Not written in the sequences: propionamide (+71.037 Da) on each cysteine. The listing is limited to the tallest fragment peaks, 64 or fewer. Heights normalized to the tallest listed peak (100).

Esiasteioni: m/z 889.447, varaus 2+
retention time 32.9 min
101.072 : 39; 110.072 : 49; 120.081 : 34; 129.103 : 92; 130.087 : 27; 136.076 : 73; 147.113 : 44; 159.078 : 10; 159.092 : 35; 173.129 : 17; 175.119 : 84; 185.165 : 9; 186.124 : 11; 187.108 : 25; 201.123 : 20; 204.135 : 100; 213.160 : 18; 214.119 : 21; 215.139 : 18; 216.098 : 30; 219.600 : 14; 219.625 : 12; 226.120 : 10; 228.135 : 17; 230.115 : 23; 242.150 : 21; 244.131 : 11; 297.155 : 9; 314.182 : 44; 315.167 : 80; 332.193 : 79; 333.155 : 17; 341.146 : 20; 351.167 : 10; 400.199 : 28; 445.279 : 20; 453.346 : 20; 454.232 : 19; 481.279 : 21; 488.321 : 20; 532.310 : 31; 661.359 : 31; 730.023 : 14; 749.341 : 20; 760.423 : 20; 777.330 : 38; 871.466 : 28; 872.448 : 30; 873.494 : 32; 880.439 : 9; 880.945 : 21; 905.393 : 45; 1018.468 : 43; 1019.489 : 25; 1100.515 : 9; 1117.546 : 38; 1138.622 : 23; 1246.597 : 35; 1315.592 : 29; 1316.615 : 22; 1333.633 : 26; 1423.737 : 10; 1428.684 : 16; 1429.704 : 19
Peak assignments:
101.072  a2
110.072  H immonium
120.081  F immonium
129.103  y1-H2O
130.087  y1-NH3
136.076  Y immonium
147.113  y1
173.129  internal SI-CO
185.165  internal LV-CO
186.124  y2-H2O
187.108  y2-NH3
201.123  internal SI
204.135  y2
213.160  internal LV
216.098  b3
242.150  internal QL
314.182  y3-H2O
315.167  y3-NH3
332.193  y3
445.279  y4
532.310  y5
661.359  y6
749.341  a7
760.423  y7
777.330  b7
873.494  y8
880.439  prec-H2O++
880.945  prec-NH3++
905.393  b8
1018.468  b9
1100.515  b10-NH3
1117.546  b10
1138.622  y10
1246.597  b11
1315.592  b12-H2O
1333.633  b12
1428.684  b13-H2O
Candidate peptides:
* AGSYFNHQLVESIQGK 99%
Chemical formula: C79H120N22O25
Calculated mass: 1776.8795 Da
Bonds covered: 11 of 15
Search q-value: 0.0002
Observed mass: 1776.879 Da
Residues whose order the peaks leave open: A1-S3, Y4-N6

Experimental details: The digestion used trypsin. Instrument: Q Exactive.